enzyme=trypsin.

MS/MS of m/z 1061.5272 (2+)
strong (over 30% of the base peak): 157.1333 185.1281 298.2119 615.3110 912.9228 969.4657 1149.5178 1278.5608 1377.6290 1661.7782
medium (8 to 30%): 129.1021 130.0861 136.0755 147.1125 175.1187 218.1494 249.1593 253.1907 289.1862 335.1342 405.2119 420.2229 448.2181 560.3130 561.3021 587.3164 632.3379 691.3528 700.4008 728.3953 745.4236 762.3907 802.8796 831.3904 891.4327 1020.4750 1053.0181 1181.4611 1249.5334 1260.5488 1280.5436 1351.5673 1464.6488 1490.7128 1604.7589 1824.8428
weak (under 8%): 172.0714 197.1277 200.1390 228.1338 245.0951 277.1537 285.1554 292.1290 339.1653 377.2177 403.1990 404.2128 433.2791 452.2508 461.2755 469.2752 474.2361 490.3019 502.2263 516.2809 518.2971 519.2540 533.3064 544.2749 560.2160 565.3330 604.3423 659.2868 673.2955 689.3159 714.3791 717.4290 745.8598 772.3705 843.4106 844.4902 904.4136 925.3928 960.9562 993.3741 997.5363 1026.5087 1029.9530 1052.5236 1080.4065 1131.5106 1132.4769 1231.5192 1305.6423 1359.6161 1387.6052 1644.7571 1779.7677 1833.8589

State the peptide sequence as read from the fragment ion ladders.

Precursor m/z 1061.5272 at 2+ works out to 2121.040 Da neutral mass.

y series read C-terminus first; origin at water plus a proton (19.018):
y1 147.1125: +128.0947 = K
y2 218.1494: +71.0369 = A
y3 289.1862: +71.0368 = A
y4 404.2128: +115.0266 = D
y5 560.3130: +156.1002 = R
y6 691.3528: +131.0398 = M
y7 762.3907: +71.0379 = A
y8 891.4327: +129.0420 = E
y9 1020.4750: +129.0423 = E
y10 1149.5178: +129.0428 = E
y11 1278.5608: +129.0430 = E
y12 1377.6290: +99.0682 = V
y13 1490.7128: +113.0838 = L/I
y14 1604.7589: +114.0461 = N
y15 1661.7782: +57.0193 = G
y16 1824.8428: +163.0646 = Y
Going from the last y ion to the whole peptide (MH+): 297.20 = residues not identified by this step

Take a proton (1.007) as the start and read the b series from the N-terminus:
b2 185.1281: +184.1208 = a gap, perhaps A + L/I
b3 298.2119: +113.0838 = L/I
b4 461.2755: +163.0636 = Y
b5 518.2971: +57.0216 = G
b6 632.3379: +114.0408 = N
b7 745.4236: +113.0857 = L/I
b8 844.4902: +99.0666 = V
b(n) 1833.8589: +989.3687 = residues not identified by this step
Delta mass, final b ion to full peptide (MH+ minus water): 270.18 = residues not identified by this step

What the steps support is [184.1208]LYGNLVEEEEAMRDAAK; they leave the rest open. L = Leu or Ile.

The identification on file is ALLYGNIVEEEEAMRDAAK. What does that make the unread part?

Gap 184.1208 -> AL (184.121)
The peptide's calculated mass is 2121.041 Da.

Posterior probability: 0.99
Explained peaks: 129.10 y1-H2O | 130.09 y1-NH3 | 136.08 Y immonium | 147.11 y1 | 157.13 a2 | 172.07 internal GN | 185.13 b2 | 200.14 y2-H2O | 218.15 y2 | 228.13 internal NI | 249.16 internal LY-CO | 277.15 internal LY | 285.16 internal GNI | 289.19 y3 | 298.21 b3 | 335.13 internal YGN | 404.21 y4 | 433.28 a4 | 448.22 internal LYGN | 461.28 b4 | 490.30 a5 | 502.23 y9-NH3²⁺ | 518.30 b5 | 560.31 y5 | 604.34 a6 | 615.31 b6-NH3 | 632.34 b6 | 689.32 y12²⁺ | 691.35 y6 | 717.43 a7 | 728.40 b7-NH3 | 745.42 b7 | 745.86 y13²⁺ | 762.39 y7 | 802.88 y14²⁺ | 831.39 y15²⁺ | 844.49 b8 | 891.43 y8 | 904.41 y16-NH3²⁺ | 912.92 y16²⁺ | 960.96 y17-NH3²⁺ | 969.47 y17²⁺ | 1020.48 y9 | 1052.52 precursor-H2O²⁺ | 1053.02 precursor-NH3²⁺ | 1131.51 y10-H2O | 1149.52 y10 | 1260.55 y11-H2O | 1278.56 y11 | 1359.62 y12-H2O | 1377.63 y12 | 1490.71 y13 | 1604.76 y14 | 1644.76 y15-NH3 | 1661.78 y15 | 1824.84 y16 | 1833.86 b16